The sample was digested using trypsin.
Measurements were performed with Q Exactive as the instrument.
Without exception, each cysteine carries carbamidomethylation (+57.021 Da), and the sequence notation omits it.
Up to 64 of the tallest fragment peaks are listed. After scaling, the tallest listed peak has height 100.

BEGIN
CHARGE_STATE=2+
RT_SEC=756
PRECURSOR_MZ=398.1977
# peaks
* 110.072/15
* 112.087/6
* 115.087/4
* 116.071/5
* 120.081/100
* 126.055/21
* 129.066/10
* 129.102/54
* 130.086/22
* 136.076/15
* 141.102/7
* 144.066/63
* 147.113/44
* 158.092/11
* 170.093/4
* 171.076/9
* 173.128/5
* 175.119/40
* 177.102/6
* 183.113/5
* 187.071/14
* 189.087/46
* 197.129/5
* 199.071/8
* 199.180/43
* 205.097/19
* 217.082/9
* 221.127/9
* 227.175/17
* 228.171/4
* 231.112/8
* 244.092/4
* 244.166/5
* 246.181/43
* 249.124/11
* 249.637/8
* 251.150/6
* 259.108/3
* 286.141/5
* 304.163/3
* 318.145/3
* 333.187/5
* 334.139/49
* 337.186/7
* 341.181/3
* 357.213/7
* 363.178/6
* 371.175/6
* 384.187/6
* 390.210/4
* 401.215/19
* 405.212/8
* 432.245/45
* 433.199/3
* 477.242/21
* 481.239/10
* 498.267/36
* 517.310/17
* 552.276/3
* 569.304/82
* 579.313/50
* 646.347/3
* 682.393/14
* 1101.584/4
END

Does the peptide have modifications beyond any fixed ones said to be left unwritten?
No.

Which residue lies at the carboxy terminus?
Lysine (K).

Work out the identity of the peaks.
imm(F) = 120.081 | y1-18 = 129.102 | y5 = 579.313 | internal FGE = 334.139 | a2 = 189.087 | y4 = 432.245 | y1 = 147.113 | y2 = 246.181 | y1-17 = 130.086 | b2 = 217.082 | b2-18 = 199.071 | y3-18 = 357.213 | internal GEV = 286.141 | y2-18 = 228.171

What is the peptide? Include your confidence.
DTFGEVK
Match confidence: high

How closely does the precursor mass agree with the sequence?
m/z calculated: 398.1978. Resulting error: -0.2 ppm.

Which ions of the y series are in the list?
y1, y2, y4 and y5.